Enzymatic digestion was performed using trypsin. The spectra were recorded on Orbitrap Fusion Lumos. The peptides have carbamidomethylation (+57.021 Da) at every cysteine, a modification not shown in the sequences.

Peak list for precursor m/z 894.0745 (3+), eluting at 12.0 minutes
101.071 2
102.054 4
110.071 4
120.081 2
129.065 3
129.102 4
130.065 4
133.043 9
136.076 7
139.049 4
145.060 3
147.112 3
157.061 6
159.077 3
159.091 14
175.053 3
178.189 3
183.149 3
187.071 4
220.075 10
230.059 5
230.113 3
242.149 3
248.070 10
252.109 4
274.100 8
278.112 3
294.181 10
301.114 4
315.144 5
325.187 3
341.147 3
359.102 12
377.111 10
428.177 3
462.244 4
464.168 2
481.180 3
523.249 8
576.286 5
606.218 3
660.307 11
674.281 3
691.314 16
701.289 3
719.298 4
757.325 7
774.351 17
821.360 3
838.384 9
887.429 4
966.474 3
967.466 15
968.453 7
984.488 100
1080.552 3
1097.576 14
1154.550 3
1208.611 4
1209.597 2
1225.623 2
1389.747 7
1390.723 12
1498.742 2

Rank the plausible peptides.
CSETGALGENYSWQIPINHNDFK (confident)

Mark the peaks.
immonium Q (101.071); immonium E (102.054); immonium H (110.071); immonium F (120.081); GA internal (129.065); y_1-H2O (129.102); a_1 (133.043); immonium Y (136.076); y_1 (147.112); TG internal (159.077); immonium W (159.091); GE internal (187.071); a_2 (220.075); b_2-H2O (230.059); TGA internal (230.113); QI internal (242.149); b_2 (248.070); NH internal (252.109); NY internal (278.112); y_2 (294.181); GEN internal (301.114); WQ internal (315.144); PIN internal (325.187); b_3-H2O (359.102); b_3 (377.111); PINH internal (462.244); NHND internal (481.180); y_4 (523.249); PINHN internal (576.286); b_6 (606.218); y_5 (660.307); PINHND internal (691.314); b_7-H2O (701.289); b_7 (719.298); y_6-NH3 (757.325); y_6 (774.351); y_7 (887.429); y_8-H2O (966.474); y_8-NH3 (967.466); y_8 (984.488); y_9-NH3 (1080.552); y_9 (1097.576); y_10-NH3 (1208.611); y_10 (1225.623); y_12 (1498.742)

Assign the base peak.
For m/z 984.488, the assignment is y_8: the last 8 residues (PINHNDFK), charge 1+.